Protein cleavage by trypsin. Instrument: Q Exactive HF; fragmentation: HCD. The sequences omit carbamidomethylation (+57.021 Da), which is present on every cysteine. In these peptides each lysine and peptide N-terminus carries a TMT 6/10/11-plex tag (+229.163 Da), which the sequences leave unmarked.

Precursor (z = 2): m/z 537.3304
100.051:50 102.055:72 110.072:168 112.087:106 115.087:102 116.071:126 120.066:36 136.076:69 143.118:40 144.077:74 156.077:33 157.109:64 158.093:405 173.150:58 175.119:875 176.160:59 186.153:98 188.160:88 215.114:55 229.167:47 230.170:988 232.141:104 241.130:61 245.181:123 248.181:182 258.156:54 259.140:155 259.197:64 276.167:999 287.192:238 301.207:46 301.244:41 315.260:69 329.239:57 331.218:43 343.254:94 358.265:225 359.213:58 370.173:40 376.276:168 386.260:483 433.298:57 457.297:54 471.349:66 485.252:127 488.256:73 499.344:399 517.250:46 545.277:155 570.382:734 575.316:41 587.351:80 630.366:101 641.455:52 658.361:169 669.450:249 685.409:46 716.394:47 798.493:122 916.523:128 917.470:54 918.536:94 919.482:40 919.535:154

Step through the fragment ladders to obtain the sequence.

The precursor's neutral mass is 1072.646 Da, given m/z 537.3304 and charge 2+.

y series, read from the C-terminus, beginning at water plus a proton (19.018):
y1 175.119: +156.101 = R
y2 276.167: +101.048 = T
y 575.316: +299.149 = a gap that could be L/I + W
Intact peptide (MH+) less the final y ion: 498.34 = a gap that could be L/I + R, after taking off the terminal +229.16

From the N-terminus, the b series, with one proton (1.007) as its origin:
b1 287.192: +286.185 = G with the terminal +229.16
b2 386.260: +99.068 = V
b3 499.344: +113.084 = L/I
b4 570.382: +71.038 = A
b5 669.450: +99.068 = V
b6 798.493: +129.043 = E
End of the b ladder to MH+ - H2O: 257.15 = a gap that could be R + T

Assigned peptide GVIAVETR, theoretical mass 1072.644 Da. The ladders do not distinguish L from I.

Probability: 99%
Peak identities:
102.06: Imm-E
112.09: Imm-R-NH3
157.11: y1-H2O+
158.09: y1-NH3+
175.12: y1+
230.17: cleaved tag
258.16: y2-H2O+
259.14: y2-NH3+
259.20: a1+
276.17: y2+
287.19: b1+
358.27: a2+
386.26: b2+
471.35: a3+
499.34: b3+
570.38: b4+
575.32: y5+
641.46: a5+
669.45: b5+
798.49: b6+